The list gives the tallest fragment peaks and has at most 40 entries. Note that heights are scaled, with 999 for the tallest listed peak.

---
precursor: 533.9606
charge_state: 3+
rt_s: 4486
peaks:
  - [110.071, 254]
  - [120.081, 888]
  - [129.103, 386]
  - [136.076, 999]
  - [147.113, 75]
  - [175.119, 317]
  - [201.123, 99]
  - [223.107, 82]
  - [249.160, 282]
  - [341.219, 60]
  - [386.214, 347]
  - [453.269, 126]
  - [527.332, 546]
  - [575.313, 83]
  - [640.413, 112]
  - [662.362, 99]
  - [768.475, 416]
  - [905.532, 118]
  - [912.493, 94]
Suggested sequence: IYGVFDHQLPAALR
Est. probability: 0.90
Lower-ranked matches: -
Modifications: none
Calculated monoisotopic mass: 1598.8569 Da
Precursor error: +1.9 ppm
Backbone bonds with an ion: 6 of 13
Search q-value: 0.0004
Residues the ladder does not order: I1-Y2, G3-D6, P10-L13
Ions assigned:
- Y immonium, 136.076
- F immonium, 120.081
- y5, 527.332
- y7, 768.475
- y1, 175.119
- a2, 249.160
- H immonium, 110.071
- y8^2+, 453.269
- y8, 905.532
- y6, 640.413
- y12^2+, 662.362
- y10-18^2+, 575.313

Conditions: Sample organism: Solanum lycopersicum. Experimental condition: strain: Micro-Tom; material: stamens from 10 mm floral buds. enzyme=trypsin. The instrument in this experiment was Q Exactive.